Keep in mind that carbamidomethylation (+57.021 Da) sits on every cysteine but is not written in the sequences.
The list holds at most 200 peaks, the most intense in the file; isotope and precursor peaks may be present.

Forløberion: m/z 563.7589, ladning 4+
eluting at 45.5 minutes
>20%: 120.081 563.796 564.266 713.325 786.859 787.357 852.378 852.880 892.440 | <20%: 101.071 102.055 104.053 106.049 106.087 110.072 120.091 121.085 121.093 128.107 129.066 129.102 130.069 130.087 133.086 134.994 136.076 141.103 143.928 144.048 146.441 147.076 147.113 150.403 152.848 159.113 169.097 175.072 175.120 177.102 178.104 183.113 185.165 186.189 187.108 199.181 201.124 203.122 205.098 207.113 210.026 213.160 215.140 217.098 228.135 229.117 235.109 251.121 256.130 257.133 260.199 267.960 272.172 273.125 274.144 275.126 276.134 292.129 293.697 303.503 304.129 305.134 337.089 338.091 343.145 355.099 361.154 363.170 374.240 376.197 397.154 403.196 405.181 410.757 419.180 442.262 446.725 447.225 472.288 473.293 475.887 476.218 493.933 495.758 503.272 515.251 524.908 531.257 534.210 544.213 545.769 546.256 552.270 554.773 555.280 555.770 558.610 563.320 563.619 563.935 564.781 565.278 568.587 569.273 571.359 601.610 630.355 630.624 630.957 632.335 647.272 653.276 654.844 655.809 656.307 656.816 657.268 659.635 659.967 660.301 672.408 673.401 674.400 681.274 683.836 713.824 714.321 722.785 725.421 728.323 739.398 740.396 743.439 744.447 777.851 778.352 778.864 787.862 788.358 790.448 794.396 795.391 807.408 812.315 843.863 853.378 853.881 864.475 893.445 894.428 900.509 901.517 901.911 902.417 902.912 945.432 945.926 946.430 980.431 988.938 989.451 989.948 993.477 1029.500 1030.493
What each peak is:
101.071 → a2
102.055 → imm(E)
104.053 → imm(M)
110.072 → imm(H)
120.081 → imm(F)
121.085 → imm(F) M+1
129.066 → b2
129.102 → y1-H2O
130.069 → b2 M+1
130.087 → y1-NH3
136.076 → imm(Y)
147.076 → internal-SS-CO
147.113 → y1
159.113 → internal-SV-CO
169.097 → internal-SV-H2O
175.072 → internal-SS
177.102 → internal-GF-CO
178.104 → internal-GF-CO M+1
187.108 → internal-SV
205.098 → internal-GF
207.113 → internal-FS-CO
217.098 → internal-FS-H2O
228.135 → internal-NI
235.109 → internal-FS
260.199 → y2
275.126 → internal-HH
276.134 → b3
292.129 → internal-GFS
363.170 → b4
374.240 → y3
405.181 → internal-SSVM
419.180 → internal-GSHH
446.725 → y7(2+)
447.225 → y7(2+) M+1
475.887 → y12(3+)
476.218 → y12(3+) M+1
515.251 → y8(2+)
524.908 → y13(3+)
531.257 → b6-H2O
568.587 → y14(3+)
601.610 → y15(3+)
630.624 → y16(3+)
630.957 → y16(3+) M+1
632.335 → y5
655.809 → y11(2+)
656.307 → y11(2+) M+1
659.635 → y17(3+)
659.967 → y17(3+) M+1
660.301 → y17(3+) M+2
713.325 → y12(2+)
713.824 → y12(2+) M+1
714.321 → y12(2+) M+2
777.851 → y13-H2O(2+)
778.352 → y6-NH3
786.859 → y13(2+)
787.357 → y13(2+) M+1
787.862 → y13(2+) M+2
788.358 → y13(2+) M+3
795.391 → y6
843.863 → y14-NH3(2+)
852.378 → y14(2+)
852.880 → y14(2+) M+1
853.378 → y14(2+) M+2
853.881 → y14(2+) M+3
892.440 → y7
893.445 → y7 M+1
901.911 → y15(2+)
902.417 → y15(2+) M+1
902.912 → y15(2+) M+2
945.432 → y16(2+)
945.926 → y16(2+) M+1
946.430 → y16(2+) M+2
980.431 → y17-NH3(2+)
988.938 → y17(2+)
1029.500 → y8
Likeliest peptide: AGFSSVMFDGSHHPYEENIK
Conf.: 99%
Other contenders: none
Molecular formula: C100H142N26O32S; Calculated mass: 2251.0004 Da; Mass error: +2.7 ppm; Matched intensity: 62%

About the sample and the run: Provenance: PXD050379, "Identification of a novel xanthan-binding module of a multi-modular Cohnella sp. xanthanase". Organism(s): Cohnella sp. Enzymatic digestion was performed using trypsin. How were the spectra acquired? On Q Exactive HF, using HCD.